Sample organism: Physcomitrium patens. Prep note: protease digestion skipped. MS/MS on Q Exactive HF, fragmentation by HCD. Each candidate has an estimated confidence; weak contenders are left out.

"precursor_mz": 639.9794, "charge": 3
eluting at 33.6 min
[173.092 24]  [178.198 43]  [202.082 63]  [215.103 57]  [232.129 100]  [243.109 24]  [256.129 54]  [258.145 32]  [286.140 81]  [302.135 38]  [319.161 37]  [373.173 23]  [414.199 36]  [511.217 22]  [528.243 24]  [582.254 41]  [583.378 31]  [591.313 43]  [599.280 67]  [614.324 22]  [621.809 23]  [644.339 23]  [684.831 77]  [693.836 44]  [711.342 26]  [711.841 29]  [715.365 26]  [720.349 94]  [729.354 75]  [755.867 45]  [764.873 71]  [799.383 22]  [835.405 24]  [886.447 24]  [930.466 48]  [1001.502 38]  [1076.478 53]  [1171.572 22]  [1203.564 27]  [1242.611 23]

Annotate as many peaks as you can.
m/z 232.13: y2
m/z 319.16: y3
m/z 286.14: b3
m/z 414.20: b4
m/z 528.24: b5
m/z 599.28: b6
m/z 1171.57: b12
m/z 1242.61: b13
m/z 621.81: b13 2+
m/z 693.84: b15 2+
m/z 729.35: b16 2+
m/z 764.87: b17 2+
m/z 215.10: y2-NH3
m/z 302.14: y3-NH3
m/z 373.17: y4-NH3
m/z 511.22: b5-NH3
m/z 582.25: b6-NH3
m/z 684.83: b15-H2O 2+
m/z 720.35: b16-H2O 2+
m/z 755.87: b17-H2O 2+
m/z 258.15: a3
m/z 173.09: internal-TA
m/z 202.08: internal-SN
m/z 243.11: internal-QN

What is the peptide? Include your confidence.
{"DGLQNAGSTAKQAGSAAASNV": "secure"}

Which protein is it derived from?
Uncharacterized protein (LOC112272658, A0A2K1IX92), residues 129 to 149.

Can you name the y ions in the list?
y2 and y3.

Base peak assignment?
The annotation at m/z 232.129 is y2, which stands for the last 2 residues (NV), charge 1+.